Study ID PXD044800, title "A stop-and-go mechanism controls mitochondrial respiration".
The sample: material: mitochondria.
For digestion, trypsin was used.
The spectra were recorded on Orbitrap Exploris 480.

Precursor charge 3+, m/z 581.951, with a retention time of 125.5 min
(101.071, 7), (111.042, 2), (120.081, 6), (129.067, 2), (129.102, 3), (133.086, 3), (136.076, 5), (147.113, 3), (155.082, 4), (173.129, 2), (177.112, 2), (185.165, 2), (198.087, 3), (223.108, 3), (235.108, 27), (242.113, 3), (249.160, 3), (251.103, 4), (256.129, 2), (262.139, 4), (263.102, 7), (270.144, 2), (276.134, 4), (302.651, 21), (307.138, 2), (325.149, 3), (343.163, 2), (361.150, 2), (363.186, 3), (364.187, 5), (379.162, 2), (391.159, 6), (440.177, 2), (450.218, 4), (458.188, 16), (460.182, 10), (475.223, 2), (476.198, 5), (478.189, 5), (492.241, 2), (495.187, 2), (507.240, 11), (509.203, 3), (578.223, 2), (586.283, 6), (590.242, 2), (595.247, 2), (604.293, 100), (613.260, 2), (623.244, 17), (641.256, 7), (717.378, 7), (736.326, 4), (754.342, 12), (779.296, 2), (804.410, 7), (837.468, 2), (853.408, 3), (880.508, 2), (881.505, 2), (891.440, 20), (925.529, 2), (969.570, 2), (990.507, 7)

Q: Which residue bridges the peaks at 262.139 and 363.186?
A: Peak-to-peak difference 101.047; matches threonine (T), residue mass 101.048.

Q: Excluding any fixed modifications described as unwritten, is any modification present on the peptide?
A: No, none to report.

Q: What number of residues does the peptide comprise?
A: Residue count: 16.

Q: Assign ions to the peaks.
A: immonium Q (101.071), immonium F (120.081), y1-H2O (129.102), immonium Y (136.076), y1 (147.113), int(PG) (155.082), int(SY-CO) (223.108), a2 (235.108), int(PGS) (242.113), int(SY) (251.103), y2 (262.139), b2 (263.102), int(FQ) (276.134), y6²⁺ (302.651), int(PGST) (343.163), int(QSY-H2O) (361.150), y3 (363.186), int(SYI) (364.187), int(QSY) (379.162), b3 (391.159), y4 (450.218), int(PGSTD) (458.188), b4-H2O (460.182), b4 (478.189), int(QSYI) (492.241), y5 (507.240), y6-H2O (586.283), y6 (604.293), a5 (613.260), b5-H2O (623.244), b5 (641.256), y7 (717.378), b6-H2O (736.326), b6 (754.342), y8 (804.410), b7 (853.408), y9 (891.440), y10 (990.507)

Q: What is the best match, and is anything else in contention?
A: DFQSYIVSSLPGSTDK (0.99)

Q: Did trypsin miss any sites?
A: Zero.

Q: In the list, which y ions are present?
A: y1, y2, y3, y4, y5, y6, y7, y8, y9 and y10.

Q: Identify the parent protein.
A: Cytochrome b-c1 complex subunit 1, mitochondrial (COR1, P07256), residues 100 to 115.